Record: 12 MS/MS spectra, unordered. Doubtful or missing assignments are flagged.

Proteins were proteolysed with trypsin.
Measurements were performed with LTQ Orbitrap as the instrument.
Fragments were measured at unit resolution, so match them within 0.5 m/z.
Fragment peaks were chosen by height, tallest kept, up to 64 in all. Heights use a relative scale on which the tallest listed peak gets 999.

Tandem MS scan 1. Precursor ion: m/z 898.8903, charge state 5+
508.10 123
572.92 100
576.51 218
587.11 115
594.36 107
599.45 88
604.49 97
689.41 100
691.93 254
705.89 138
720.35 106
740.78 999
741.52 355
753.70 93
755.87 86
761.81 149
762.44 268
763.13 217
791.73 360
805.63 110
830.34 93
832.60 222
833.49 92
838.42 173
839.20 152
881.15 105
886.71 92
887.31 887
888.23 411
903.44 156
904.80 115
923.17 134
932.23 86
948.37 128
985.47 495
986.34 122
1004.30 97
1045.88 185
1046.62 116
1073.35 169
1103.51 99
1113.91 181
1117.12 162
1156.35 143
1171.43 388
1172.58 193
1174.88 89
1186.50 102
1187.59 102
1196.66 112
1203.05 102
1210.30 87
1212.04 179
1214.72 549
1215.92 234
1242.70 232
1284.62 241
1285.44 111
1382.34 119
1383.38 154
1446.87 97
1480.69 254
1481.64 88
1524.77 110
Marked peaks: no assignments
Best candidate: no peptide assigned

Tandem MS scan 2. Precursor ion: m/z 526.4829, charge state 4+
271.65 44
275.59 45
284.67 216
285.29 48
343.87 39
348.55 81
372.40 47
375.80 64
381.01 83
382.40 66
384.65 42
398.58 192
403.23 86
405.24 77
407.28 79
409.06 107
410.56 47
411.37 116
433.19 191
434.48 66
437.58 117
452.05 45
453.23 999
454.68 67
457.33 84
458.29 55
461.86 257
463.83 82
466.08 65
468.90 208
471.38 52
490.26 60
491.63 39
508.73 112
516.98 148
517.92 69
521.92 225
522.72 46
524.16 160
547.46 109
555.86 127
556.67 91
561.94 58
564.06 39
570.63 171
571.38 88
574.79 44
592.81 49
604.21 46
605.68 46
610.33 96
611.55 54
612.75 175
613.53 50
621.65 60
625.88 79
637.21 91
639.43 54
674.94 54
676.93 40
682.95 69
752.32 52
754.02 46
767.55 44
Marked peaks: no assignments
Best candidate: no reliable match

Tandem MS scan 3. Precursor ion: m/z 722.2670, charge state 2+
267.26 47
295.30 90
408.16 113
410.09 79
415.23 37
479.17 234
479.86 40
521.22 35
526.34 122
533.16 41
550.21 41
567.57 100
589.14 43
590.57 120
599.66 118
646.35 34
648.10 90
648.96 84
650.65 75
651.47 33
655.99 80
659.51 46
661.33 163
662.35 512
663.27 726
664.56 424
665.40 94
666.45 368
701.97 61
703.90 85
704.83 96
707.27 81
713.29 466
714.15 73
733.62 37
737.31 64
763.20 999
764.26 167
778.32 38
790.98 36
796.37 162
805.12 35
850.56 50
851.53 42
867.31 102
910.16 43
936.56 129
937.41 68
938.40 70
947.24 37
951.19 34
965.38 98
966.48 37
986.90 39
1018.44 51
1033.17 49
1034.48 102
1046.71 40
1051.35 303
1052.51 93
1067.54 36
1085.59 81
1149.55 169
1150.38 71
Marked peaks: no assignments
Best candidate: unknown

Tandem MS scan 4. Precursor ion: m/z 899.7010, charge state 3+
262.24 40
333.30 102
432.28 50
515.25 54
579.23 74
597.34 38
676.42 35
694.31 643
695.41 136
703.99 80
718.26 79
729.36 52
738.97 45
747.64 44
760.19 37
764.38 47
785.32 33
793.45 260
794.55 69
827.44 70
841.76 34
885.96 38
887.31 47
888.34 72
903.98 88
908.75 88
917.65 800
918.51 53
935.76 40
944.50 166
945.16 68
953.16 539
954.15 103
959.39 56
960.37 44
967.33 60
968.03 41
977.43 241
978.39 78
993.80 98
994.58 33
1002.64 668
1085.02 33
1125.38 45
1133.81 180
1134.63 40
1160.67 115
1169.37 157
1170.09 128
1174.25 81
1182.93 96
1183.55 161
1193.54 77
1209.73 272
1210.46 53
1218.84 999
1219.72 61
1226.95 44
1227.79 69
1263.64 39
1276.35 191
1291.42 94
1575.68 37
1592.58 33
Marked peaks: no assignments
Best candidate: no confident match

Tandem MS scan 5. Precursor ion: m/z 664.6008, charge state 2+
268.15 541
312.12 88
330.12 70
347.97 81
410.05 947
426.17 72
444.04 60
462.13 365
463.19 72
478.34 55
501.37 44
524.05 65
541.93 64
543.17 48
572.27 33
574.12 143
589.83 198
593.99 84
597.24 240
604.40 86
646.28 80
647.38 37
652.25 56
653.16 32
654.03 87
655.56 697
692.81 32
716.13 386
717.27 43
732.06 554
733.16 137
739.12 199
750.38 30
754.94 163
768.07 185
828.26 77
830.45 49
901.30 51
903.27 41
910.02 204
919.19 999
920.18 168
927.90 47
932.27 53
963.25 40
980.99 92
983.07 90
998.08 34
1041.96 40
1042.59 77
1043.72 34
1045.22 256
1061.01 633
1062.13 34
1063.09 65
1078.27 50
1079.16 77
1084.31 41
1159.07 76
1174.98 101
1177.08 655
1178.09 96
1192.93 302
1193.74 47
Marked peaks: no assignments
Best candidate: no reliable match

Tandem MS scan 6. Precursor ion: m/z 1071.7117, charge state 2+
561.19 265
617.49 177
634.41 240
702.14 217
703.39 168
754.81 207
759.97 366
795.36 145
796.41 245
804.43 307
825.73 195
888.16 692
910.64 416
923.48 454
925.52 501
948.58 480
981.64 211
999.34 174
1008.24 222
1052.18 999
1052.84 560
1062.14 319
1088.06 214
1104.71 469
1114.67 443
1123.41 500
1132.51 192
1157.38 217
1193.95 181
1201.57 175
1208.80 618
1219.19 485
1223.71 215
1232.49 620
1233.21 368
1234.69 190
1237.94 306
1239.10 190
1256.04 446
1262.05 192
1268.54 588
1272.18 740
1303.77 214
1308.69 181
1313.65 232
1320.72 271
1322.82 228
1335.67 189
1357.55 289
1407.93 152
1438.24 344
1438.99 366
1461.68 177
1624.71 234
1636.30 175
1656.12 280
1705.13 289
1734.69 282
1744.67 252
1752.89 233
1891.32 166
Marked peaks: no assignments
Best candidate: no reliable match

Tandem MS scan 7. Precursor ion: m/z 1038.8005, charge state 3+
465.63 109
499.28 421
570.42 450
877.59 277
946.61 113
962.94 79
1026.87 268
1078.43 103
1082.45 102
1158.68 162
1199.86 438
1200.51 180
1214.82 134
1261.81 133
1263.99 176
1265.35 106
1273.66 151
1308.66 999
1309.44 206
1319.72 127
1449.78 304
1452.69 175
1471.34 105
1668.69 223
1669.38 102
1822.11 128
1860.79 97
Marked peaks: no assignments
Best candidate: unidentified

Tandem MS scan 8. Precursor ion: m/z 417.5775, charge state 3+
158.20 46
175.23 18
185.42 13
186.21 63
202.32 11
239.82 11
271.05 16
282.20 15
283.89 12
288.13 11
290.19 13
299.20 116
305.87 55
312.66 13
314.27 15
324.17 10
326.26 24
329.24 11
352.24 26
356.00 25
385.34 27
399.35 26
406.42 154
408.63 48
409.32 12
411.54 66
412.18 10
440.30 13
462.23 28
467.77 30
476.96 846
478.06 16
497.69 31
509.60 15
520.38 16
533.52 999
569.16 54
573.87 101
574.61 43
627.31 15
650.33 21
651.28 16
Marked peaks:
y3 385.34
y8++ 476.96
y9++ 533.52
y10++ 569.16
b2 186.21
b3 299.20
Best candidate: NALPIDNKPIR, probability 95%

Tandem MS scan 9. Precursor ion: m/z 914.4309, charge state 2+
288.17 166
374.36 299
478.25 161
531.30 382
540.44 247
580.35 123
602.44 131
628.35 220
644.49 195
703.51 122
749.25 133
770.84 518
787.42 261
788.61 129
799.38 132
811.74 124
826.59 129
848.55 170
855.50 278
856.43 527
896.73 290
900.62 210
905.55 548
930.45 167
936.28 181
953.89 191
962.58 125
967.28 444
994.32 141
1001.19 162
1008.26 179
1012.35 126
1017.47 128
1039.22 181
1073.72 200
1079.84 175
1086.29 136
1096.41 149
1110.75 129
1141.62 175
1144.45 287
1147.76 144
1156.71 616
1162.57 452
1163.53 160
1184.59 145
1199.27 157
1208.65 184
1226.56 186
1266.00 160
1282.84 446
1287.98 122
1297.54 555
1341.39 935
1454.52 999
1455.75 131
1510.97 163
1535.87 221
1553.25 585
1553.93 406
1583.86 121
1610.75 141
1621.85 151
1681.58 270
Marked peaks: no assignments
Best candidate: no peptide assigned

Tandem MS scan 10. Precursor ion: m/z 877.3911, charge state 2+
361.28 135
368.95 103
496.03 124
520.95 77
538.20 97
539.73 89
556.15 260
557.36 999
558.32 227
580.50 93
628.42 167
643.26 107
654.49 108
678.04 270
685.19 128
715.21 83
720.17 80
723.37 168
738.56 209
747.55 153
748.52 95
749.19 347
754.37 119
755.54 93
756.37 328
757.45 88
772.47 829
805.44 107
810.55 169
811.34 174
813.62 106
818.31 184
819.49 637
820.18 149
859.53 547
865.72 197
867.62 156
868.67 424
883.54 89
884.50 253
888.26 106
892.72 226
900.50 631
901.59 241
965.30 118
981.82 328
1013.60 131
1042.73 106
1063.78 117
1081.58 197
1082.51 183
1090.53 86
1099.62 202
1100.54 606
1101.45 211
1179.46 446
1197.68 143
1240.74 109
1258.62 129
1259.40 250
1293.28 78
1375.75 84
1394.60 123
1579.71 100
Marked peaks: no assignments
Best candidate: no reliable match

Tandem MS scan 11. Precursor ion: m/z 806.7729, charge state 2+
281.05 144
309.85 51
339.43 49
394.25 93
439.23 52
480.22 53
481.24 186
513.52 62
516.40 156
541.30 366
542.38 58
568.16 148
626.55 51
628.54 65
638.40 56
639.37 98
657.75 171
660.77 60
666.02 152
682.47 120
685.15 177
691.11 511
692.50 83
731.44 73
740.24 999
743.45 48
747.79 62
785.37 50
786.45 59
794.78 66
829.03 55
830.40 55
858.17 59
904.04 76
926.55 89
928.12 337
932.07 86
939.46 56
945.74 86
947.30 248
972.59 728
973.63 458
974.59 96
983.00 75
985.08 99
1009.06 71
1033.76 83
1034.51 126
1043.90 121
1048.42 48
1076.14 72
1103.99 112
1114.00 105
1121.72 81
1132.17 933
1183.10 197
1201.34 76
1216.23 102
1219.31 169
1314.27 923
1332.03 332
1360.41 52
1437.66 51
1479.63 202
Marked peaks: no assignments
Best candidate: no reliable match

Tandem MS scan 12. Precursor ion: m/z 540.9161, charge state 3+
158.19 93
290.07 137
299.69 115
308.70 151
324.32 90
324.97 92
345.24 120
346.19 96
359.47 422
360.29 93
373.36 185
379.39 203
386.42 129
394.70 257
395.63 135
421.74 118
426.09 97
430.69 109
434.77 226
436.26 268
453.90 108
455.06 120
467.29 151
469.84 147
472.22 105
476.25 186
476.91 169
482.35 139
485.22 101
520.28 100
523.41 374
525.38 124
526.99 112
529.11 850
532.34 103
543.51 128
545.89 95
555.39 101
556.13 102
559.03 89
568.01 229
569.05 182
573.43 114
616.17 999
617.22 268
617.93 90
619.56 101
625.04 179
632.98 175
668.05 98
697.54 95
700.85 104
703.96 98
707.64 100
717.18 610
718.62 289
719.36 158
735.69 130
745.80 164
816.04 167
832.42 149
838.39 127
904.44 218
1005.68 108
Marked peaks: no assignments
Best candidate: no peptide assigned